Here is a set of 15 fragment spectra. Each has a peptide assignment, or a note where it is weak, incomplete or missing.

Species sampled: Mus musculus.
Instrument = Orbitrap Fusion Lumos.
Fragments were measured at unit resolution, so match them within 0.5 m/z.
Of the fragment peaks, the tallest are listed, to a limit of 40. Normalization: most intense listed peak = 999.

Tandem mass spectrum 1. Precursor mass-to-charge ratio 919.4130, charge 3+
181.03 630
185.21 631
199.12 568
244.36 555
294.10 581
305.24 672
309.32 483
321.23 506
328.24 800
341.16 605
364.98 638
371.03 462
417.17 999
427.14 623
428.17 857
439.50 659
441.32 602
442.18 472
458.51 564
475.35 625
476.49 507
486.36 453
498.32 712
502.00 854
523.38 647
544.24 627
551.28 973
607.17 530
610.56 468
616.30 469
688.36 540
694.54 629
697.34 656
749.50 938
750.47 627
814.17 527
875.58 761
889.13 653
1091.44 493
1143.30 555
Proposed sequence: no reliable match

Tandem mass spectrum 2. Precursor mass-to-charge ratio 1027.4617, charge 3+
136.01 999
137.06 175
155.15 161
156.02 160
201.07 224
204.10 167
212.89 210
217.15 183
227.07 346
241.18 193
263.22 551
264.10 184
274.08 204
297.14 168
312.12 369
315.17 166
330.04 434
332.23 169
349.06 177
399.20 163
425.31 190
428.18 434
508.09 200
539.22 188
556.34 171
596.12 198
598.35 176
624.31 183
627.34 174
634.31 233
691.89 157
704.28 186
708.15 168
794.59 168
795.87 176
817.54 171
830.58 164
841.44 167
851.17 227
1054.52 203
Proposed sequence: unknown

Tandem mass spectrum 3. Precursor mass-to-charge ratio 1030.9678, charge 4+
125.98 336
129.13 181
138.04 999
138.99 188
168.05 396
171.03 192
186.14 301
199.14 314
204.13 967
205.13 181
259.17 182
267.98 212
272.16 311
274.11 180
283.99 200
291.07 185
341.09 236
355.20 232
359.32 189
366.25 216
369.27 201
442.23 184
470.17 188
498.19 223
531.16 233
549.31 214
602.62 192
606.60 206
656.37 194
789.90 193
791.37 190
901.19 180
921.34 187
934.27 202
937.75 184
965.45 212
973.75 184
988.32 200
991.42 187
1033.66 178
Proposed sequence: unassigned

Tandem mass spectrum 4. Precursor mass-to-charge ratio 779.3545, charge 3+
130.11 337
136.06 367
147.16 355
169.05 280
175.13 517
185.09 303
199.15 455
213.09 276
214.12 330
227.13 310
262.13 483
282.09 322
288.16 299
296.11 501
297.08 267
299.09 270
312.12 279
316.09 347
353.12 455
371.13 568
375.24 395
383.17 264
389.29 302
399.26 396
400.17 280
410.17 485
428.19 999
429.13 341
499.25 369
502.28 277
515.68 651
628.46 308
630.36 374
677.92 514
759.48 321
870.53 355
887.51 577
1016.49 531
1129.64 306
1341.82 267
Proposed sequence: [Dehydrated]-ETTGGAPTMS[Phospho]PDLEQEQLTIR (80%); or [Dehydrated]-ETTGGAPT[Phospho]MSPDLEQEQLTIR (15%)
Ions assigned, taking the likeliest candidate:
y1 +R 175.13
y2 +I 288.16
y3 +T 389.29
y4 +L 502.28
y5 +Q 630.36
y6 +E 759.48
y7 +Q 887.51
y8 +E 1016.49
y9 +L 1129.64
y11 +PD 1341.82
b2 +[Dehydrated]-ET 213.09
b4 +TG 371.13
b5 +G 428.19
b6 +A 499.25
b3-H2O 296.11
b4-H2O 353.12
b5-H2O 410.17
a2 185.09
b5 iso1 429.13

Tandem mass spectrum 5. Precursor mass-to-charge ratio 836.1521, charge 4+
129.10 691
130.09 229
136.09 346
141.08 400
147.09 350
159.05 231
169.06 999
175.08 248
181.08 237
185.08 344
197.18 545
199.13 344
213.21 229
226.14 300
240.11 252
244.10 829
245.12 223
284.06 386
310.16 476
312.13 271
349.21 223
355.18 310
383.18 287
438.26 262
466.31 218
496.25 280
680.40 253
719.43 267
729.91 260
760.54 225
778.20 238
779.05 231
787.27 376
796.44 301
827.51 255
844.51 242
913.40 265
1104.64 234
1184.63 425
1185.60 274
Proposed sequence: unknown

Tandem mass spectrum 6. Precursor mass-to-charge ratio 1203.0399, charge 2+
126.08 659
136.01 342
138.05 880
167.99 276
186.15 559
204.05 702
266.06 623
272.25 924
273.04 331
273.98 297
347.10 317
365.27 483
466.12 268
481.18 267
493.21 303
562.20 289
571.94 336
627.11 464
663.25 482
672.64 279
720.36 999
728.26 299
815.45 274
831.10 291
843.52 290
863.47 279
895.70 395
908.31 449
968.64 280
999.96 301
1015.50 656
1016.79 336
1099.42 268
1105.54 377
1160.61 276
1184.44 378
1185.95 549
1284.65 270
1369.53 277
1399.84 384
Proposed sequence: not identified

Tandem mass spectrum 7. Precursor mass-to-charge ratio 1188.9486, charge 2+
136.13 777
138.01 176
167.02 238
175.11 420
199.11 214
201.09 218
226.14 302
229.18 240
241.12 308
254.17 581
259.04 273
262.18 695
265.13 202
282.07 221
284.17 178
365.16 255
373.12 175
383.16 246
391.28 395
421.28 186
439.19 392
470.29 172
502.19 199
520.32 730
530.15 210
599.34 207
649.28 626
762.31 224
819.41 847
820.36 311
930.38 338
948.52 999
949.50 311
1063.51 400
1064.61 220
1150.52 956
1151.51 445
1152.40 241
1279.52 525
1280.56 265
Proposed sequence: [Acetyl]-MLDPS[Phospho]SSEEESDEGLEEESR (40%); or [Acetyl]-MLDPSSS[Phospho]EEESDEGLEEESR (30%); or [Acetyl]-MLDPSS[Phospho]SEEESDEGLEEESR (25%)
Ions assigned, taking the likeliest candidate:
y1 +R 175.11
y2 +S 262.18
y3 +E 391.28
y4 +E 520.32
y5 +E 649.28
y6 +L 762.31
y7 +G 819.41
y8 +E 948.52
y9 +D 1063.51
y10 +S 1150.52
y11 +E 1279.52
y3-H2O 373.12
y4-H2O 502.19
a2 259.04
y7 iso1 820.36
y8 iso1 949.50
y9 iso1 1064.61
y10 iso1 1151.51
y11 iso1 1280.56

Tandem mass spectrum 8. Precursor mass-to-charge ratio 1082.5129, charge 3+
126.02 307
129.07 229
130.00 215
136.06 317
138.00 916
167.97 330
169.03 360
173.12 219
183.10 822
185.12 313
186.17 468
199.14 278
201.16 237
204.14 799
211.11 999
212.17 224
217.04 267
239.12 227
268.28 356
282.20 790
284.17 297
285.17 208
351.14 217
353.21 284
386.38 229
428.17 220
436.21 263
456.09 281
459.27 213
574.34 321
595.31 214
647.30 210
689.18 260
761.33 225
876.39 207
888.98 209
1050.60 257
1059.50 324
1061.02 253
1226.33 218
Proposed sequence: no reliable match

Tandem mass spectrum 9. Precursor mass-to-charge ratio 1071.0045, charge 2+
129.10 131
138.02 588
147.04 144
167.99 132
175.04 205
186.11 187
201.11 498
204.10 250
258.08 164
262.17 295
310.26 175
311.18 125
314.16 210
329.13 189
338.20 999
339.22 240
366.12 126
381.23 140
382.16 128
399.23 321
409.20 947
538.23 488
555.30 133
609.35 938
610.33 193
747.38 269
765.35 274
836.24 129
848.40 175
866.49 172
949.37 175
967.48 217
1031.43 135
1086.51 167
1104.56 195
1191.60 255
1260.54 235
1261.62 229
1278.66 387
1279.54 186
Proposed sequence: [Ammonia-loss]-QLLAEQVSSHTTSS[Phospho]PLHSR (60%); or [Ammonia-loss]-QLLAEQVSSHTT[Phospho]SSPLHSR (15%); or [Ammonia-loss]-QLLAEQVSSHT[Phospho]TSSPLHSR (10%); or [Ammonia-loss]-QLLAEQVSS[Phospho]HTTSSPLHSR (5%)
Ions assigned, taking the likeliest candidate:
y1 +R 175.04
y2 +S 262.17
y3 +H 399.23
y5 +PL 609.35
b3 +[Ammonia-loss]-QLL 338.20
b4 +A 409.20
b5 +E 538.23
y8-H3PO4 866.49
y9-H3PO4 967.48
y10-H3PO4 1104.56
y11-H3PO4 1191.60
b7-H2O 747.38
b12-H2O 1260.54
a3 310.26
a4 or y3-H2O 381.23
y7-H3PO4 or b7 765.35
b12 or y12-H3PO4 1278.66
y5 iso1 610.33

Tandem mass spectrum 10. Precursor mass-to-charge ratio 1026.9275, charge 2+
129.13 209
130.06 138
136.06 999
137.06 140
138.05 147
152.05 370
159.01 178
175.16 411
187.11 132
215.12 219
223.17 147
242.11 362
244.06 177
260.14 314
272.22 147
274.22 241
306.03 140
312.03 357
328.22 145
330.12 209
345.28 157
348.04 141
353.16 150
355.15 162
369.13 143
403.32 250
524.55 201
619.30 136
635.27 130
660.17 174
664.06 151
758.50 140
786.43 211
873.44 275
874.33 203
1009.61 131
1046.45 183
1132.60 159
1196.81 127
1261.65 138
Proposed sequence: no confident match

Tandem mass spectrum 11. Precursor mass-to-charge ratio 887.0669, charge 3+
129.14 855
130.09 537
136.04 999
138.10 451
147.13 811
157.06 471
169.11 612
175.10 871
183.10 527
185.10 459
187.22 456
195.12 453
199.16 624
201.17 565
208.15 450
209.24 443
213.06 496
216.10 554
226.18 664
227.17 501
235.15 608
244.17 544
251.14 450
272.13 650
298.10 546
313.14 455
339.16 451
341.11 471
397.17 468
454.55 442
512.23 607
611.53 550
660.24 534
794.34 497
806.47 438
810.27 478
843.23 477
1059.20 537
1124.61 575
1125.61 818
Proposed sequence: unassigned

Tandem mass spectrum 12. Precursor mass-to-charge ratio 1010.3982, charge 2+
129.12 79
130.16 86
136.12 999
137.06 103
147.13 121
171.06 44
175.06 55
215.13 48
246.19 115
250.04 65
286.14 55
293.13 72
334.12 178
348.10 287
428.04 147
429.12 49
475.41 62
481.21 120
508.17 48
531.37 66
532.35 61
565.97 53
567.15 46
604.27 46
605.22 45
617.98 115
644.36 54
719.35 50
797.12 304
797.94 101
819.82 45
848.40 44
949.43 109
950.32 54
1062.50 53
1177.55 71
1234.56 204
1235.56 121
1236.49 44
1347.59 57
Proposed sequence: unidentified

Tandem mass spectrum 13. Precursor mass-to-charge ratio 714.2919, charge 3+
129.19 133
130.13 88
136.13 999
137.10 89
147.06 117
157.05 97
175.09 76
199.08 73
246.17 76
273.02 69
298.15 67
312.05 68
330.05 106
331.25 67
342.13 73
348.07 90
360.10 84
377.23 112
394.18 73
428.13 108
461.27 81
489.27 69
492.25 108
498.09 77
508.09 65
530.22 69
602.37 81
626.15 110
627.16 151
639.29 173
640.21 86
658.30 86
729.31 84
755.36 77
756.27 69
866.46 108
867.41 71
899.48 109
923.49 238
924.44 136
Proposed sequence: no peptide assigned

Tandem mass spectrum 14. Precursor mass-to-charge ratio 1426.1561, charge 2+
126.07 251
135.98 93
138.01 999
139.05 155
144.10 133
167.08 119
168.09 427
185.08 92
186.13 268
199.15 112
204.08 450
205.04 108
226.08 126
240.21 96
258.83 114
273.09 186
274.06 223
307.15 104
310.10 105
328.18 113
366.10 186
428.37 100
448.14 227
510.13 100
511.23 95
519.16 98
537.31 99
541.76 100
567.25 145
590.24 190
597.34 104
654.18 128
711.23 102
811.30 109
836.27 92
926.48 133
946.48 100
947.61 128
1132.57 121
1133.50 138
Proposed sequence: no reliable match

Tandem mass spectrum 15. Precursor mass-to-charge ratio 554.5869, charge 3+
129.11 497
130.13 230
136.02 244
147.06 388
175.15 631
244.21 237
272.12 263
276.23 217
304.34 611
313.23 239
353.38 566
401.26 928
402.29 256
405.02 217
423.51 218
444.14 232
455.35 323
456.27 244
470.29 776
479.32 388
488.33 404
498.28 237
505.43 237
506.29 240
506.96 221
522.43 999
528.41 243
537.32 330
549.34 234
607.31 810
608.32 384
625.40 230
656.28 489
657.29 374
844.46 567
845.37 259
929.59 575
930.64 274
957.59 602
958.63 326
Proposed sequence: FCT[Phospho]PGLKIPSTM[Oxidation]DR (35%); or FCTPGLKIPS[Phospho]TM[Oxidation]DR (30%); or FCTPGLKIPST[Phospho]M[Oxidation]DR (25%)
Ions assigned, taking the likeliest candidate:
y1 +R 175.15
y5 625.40
y5²⁺ 313.23
y2-H2O 272.12
b5-H3PO4 488.33
b9-H3PO4²⁺ 470.29